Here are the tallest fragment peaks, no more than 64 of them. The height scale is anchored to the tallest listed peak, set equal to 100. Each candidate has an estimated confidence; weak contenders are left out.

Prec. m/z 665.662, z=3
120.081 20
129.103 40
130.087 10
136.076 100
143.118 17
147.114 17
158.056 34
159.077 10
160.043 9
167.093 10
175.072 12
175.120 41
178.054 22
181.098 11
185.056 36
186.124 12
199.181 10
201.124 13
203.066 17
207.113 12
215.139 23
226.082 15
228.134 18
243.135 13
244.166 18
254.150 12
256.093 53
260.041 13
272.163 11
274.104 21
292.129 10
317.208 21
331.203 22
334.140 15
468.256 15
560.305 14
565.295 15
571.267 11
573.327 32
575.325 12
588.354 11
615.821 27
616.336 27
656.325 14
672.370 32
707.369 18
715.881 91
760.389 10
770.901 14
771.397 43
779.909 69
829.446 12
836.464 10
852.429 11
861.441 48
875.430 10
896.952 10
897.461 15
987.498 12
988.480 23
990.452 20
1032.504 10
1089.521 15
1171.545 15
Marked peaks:
mz,ion
175.120,y1+
616.336,y6+
468.256,y8++
565.295,y9++
615.821,y10++
672.370,y11++
715.881,y12++
779.909,y13++
861.441,y14++
896.952,y15++
203.066,b2+
274.104,b3+
707.369,y12-NH3++
770.901,y13-H2O++
771.397,y13-NH3++
852.429,y14-H2O++
185.056,b2-H2O+
256.093,b3-H2O+
175.072,a2+
159.077,internal SA
201.124,internal SI
215.139,internal IT
292.129,internal YQ
136.076,imm Y
897.461,y15++ M+1
Rank 1: DSAYQSITH(cam)YRPVSASR
P(correct): 90%
PTMs: carbamidomethylation on H9
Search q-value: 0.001
From protein: Emerin (EMD, P50402)
Position in protein: 158-174
Species: Homo sapiens
Observed mass: 1993.964 Da
Order not fixed by the main ion series: D1-S2, Y10-R11, P12-S16

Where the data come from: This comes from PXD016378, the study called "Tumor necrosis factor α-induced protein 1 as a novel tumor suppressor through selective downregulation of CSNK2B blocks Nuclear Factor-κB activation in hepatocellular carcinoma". The sample was taken from Homo sapiens. Sample conditions: strain: MHCC97H; material: cells; genotype: overexpression of Myc-tagged TNFAIP1; treatment: anti-Myc co-immunoprecipitation; extract: anti-Myc pull-down, in-gel tryptic digest. The peptides result from digestion with trypsin. Instrument used: Q Exactive HF-X. Fragmentation used: HCD.